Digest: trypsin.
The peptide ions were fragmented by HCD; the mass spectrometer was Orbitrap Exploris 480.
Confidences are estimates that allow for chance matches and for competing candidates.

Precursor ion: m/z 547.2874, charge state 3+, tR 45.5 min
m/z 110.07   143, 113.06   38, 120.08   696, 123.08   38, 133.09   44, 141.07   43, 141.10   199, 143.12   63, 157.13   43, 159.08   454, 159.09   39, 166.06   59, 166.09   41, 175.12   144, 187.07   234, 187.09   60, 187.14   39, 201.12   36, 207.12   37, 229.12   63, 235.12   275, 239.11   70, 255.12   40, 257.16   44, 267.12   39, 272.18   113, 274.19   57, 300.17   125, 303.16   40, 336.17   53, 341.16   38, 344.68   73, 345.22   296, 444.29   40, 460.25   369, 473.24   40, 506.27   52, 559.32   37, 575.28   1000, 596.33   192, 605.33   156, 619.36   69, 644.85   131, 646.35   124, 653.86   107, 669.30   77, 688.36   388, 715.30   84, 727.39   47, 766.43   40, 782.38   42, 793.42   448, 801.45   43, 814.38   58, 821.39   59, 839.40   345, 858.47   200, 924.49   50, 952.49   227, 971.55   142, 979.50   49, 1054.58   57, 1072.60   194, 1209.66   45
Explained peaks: [(175.12, "y(1) +R"), (274.19, "y(2) +V"), (345.22, "y(3) +A"), (460.25, "y(4) +D"), (575.28, "y(5) +D"), (688.36, "y(6) +L"), (344.68, "y(6)(2+)"), (801.45, "y(7) +L"), (858.47, "y(8) +G"), (971.55, "y(9) +I"), (1072.60, "y(10) +T"), (1209.66, "y(11) +H"), (605.33, "y(11)(2+)"), (653.86, "y(12)(2+) +P"), (727.39, "y(13)(2+) +F"), (187.07, "b(2) +DA"), (669.30, "b(6)"), (782.38, "b(7) +I"), (839.40, "b(8) +G"), (952.49, "b(9) +L"), (257.16, "y(2)-NH3"), (1054.58, "y(10)-H2O"), (596.33, "y(11)-H2O(2+)"), (644.85, "y(12)-H2O(2+)"), (821.39, "b(8)-H2O"), (159.08, "a(2)"), (924.49, "a(9)"), (201.12, "internal LD-CO"), (207.12, "internal PH-CO"), (229.12, "internal LD"), (235.12, "internal PH"), (239.11, "internal HT"), (336.17, "internal PHT"), (506.27, "internal PHTIG"), (619.36, "internal PHTIGL"), (110.07, "imm H"), (120.08, "imm F")]
Proposed peptide: DAFPHTIGLLDDAVR
How sure: very high
Share of listed intensity explained: 77%; Bonds covered: 13 of 14; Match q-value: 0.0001; Observed mass: 1638.840 Da